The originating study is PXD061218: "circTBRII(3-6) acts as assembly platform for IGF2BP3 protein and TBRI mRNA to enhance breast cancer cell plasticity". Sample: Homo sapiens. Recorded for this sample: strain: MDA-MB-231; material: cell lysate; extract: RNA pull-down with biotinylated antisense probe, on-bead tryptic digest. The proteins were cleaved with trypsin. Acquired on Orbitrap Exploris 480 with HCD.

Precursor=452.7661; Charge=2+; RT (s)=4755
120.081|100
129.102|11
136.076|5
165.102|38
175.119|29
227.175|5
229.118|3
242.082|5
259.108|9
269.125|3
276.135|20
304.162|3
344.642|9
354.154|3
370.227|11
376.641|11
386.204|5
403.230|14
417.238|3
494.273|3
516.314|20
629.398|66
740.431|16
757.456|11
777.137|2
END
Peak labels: 175.119 (y1 +R) | 304.162 (y2 +E) | 403.230 (y3 +V) | 516.314 (y4 +I) | 629.398 (y5 +L) | 757.456 (y6 +Q) | 276.135 (b2 +FQ) | 386.204 (y3-NH3) | 740.431 (y6-NH3) | 370.227 (y6-H2O^2) | 259.108 (b2-NH3) | 227.175 (int LI) | 229.118 (int VE) | 120.081 (imm(F))
ID: FQLIVER [99%]
PTMs: none
Calculated monoisotopic mass: 903.5178 Da
Matched intensity: 77%
Backbone bonds with an ion: 6 of 6
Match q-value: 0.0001
Protein match: CST complex subunit CTC1 (CTC1, Q2NKJ3)
Residues: 657-663
Protein's organism: Homo sapiens